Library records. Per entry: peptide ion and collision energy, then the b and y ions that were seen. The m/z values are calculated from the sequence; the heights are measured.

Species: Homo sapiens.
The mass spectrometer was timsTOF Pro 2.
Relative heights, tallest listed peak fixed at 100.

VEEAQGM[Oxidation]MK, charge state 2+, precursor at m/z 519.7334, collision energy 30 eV
{229.118, 79} "b2"
{358.161, 87} "b3"
{429.198, 35} "b4"
{482.210, 81} "y4"
{610.269, 100} "y5"
{681.306, 74} "y6"
{810.348, 49} "y7"
{892.354, 49} "b8"
{939.391, 95} "y8"

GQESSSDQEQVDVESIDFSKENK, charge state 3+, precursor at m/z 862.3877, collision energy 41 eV
{648.328, 98} "y11^2"
{691.253, 72} "b7"
{867.421, 82} "y7"
{1005.469, 100} "y17^2"
{1067.537, 37} "y9"
{1092.501, 64} "y19^2"
{1136.017, 64} "y20^2"
{1196.579, 59} "y10"
{1200.538, 66} "y21^2"

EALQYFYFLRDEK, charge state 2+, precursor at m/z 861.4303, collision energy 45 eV
{314.171, 51} "b3"
{391.182, 61} "y3"
{442.230, 31} "b4"
{547.283, 52} "y4"
{605.293, 31} "b5"
{660.367, 100} "y5"
{752.361, 72} "b6"
{807.436, 43} "y6"
{915.425, 80} "b7"
{970.499, 69} "y7"
{1062.493, 18} "b8"
{1117.568, 28} "y8"
{1175.577, 20} "b9"
{1280.631, 40} "y9"
{1331.678, 45} "b10"
{1408.690, 24} "y10"
{1521.774, 14} "y11"

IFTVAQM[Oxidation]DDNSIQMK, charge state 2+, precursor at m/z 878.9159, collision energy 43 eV
{261.160, 71} "b2"
{278.153, 43} "y2"
{362.207, 73} "b3"
{406.212, 75} "y3"
{461.276, 100} "b4"
{519.296, 49} "y4"
{532.313, 59} "b5"
{606.328, 58} "y5"
{660.372, 30} "b6"
{720.371, 78} "y6"
{807.407, 33} "b7"
{835.398, 87} "y7"
{950.425, 70} "y8"
{1037.461, 51} "b9"
{1097.460, 48} "y9"
{1151.504, 31} "b10"
{1225.519, 45} "y10"
{1238.536, 17} "b11"
{1296.556, 55} "y11"
{1395.624, 20} "y12"
{1496.672, 59} "y13"
{1610.719, 39} "b14"

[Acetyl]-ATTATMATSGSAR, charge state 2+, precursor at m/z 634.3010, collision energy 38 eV
{316.150, 24} "b3"
{387.187, 50} "b4"
{390.210, 33} "y4"
{477.242, 34} "y5"
{488.235, 43} "b5"
{578.289, 60} "y6"
{619.276, 39} "b6"
{649.326, 100} "y7"
{690.313, 18} "b7"
{780.367, 54} "y8"
{881.415, 84} "y9"
{952.452, 56} "y10"
{1053.499, 23} "y11"
{1154.547, 26} "y12"

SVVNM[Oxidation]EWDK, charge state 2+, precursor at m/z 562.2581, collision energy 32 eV
{286.176, 71} "b3"
{400.219, 56} "b4"
{448.219, 55} "y3"
{547.254, 53} "b5"
{577.262, 100} "y4"
{724.297, 59} "y5"
{838.340, 50} "y6"
{937.408, 59} "y7"

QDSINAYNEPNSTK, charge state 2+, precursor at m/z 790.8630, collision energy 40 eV
{244.093, 61} "b2"
{331.125, 100} "b3"
{444.209, 66} "b4"
{449.235, 56} "y4"
{546.288, 46} "y5"
{558.252, 63} "b5"
{629.289, 41} "b6"
{675.331, 48} "y6"
{789.374, 89} "y7"
{792.352, 87} "b7"
{906.395, 52} "b8"
{952.437, 40} "y8"
{1023.474, 30} "y9"
{1035.438, 53} "b9"
{1137.517, 96} "y10"
{1246.533, 11} "b11"
{1250.601, 52} "y11"
{1337.633, 34} "y12"
{1452.660, 24} "y13"

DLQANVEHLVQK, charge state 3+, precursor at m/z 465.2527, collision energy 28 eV
{374.240, 47} "y3"
{426.751, 13} "y7^2"
{487.324, 47} "y4"
{519.291, 62} "y9^2"
{560.293, 58} "b10^2"
{583.320, 100} "y10^2"
{624.383, 53} "y5"
{753.425, 42} "y6"
{852.494, 31} "y7"
{966.537, 20} "y8"
{1020.511, 42} "b9"
{1037.574, 7} "y9"